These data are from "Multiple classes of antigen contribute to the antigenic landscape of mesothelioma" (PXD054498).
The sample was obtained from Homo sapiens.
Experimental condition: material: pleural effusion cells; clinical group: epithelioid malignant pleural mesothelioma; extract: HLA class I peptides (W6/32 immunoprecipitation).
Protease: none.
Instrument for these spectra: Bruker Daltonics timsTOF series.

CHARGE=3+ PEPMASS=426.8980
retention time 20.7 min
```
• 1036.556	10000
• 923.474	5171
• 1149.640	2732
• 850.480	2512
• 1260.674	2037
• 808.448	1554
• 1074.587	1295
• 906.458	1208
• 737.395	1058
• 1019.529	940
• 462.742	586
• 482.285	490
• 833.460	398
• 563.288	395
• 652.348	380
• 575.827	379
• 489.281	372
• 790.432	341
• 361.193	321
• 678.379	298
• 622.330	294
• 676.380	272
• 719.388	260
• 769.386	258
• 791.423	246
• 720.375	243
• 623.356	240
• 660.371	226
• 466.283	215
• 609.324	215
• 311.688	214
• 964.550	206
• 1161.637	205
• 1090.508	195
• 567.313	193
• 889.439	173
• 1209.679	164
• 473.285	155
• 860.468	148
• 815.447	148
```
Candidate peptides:
1. ELIDRYKRW - almost certain, 99%
PTMs: none; Elemental formula: C59H91N17O15; Calculated mass: 1277.6881 Da; Precursor mass error: -12.4 ppm; Backbone bonds with an ion: 7 of 8; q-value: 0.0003; Residues the ladder does not order: Y6-K7
Ion assignments: 1036.556 y7+ | 923.474 y6+ | 1149.640 y8+ | 808.448 y5+ | 1074.587 b8+ | 1019.529 y7-NH3+ | 563.288 internal DRYK | 652.348 y4+ | 361.193 y2+ | 791.423 y5-NH3+ | 609.324 b5-H2O+